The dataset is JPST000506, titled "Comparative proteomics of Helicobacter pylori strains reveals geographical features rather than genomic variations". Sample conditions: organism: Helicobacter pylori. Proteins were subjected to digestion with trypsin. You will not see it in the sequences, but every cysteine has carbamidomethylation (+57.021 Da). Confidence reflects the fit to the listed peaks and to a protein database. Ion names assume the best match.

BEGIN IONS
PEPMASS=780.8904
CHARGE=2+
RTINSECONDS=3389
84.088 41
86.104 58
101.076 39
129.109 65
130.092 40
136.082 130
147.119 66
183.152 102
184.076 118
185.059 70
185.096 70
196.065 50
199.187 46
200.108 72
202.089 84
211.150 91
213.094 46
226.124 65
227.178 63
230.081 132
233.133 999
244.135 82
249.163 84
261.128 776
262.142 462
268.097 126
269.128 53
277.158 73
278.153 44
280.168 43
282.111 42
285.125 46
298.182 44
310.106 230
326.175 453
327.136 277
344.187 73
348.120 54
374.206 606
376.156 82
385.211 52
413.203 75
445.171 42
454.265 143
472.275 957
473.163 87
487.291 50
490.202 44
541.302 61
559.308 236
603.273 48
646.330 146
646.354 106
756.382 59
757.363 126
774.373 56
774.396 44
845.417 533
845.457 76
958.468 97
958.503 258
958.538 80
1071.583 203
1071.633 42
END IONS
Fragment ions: 262.142 = y2 +DK | 472.275 = y4 +PL | 559.308 = y5 +S | 646.330 = y6 +S | 774.396 = y7 +Q | 845.417 = y8 +A | 958.503 = y9 +L | 1071.583 = y10 +L | 230.081 = b2 +ND | 327.136 = b3 +P | 490.202 = b4 +Y | 603.273 = b5 +L | 244.135 = y2-H2O | 454.265 = y4-H2O | 541.302 = y5-H2O | 756.382 = y7-H2O | 757.363 = y7-NH3 | 310.106 = b3-NH3 | 473.163 = b4-NH3 | 202.089 = a2 | 227.178 = int(LL) | 249.163 = int(YL-CO) | 277.158 = int(YL) | 326.175 = int(PLD) | 374.206 = int(PYL) | 385.211 = int(SSPL) | 413.203 = int(SPLD) | 487.291 = int(PYLL)
Call: NDPYLLAQSSPLDK
Conf.: near certain
Runners-up: none close
Mods: none | Monoisotopic mass: 1559.7831 Da | Matched intensity: 58% | Bond coverage: 10 of 13 | Order not shown by the fragments: N1-D2, P11-L12, D13-K14